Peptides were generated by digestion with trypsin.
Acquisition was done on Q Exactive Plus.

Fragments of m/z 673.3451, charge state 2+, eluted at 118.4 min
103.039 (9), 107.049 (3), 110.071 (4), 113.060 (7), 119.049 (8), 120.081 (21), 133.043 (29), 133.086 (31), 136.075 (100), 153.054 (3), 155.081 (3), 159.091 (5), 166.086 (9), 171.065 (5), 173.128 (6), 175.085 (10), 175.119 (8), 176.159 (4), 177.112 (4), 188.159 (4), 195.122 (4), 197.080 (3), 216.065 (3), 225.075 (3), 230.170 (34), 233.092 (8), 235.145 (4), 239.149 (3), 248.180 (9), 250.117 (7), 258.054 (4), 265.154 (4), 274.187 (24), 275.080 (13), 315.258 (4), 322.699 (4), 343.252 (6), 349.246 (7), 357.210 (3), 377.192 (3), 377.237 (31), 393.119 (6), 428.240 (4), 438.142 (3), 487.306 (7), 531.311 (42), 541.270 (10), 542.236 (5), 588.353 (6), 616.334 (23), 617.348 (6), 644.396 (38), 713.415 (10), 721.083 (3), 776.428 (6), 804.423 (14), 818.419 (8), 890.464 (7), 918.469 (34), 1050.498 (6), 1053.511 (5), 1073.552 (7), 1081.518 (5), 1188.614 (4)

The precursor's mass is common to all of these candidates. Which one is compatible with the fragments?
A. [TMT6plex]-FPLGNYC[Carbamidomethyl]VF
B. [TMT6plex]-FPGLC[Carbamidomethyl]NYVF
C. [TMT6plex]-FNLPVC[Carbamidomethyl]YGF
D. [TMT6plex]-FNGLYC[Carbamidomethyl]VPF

B: [TMT6plex]-FPGLC[Carbamidomethyl]NYVF.

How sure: 99%
Annotated peaks:
imm. Y	136.075
b(3)	531.311
b(4)	644.396
tag ion	230.170
b(6)	918.469
b(1)	377.237
imm. C(cam)	133.043
imm. F	120.081
b(5)	804.423
C[Carbamidomethyl]N internal	275.080
y(1)	166.086
a(1)	349.246
a(5)	776.428
PGLC[Carbamidomethyl]N internal	542.236
y(2)	265.154
C[Carbamidomethyl]NY internal	438.142
PG internal	155.081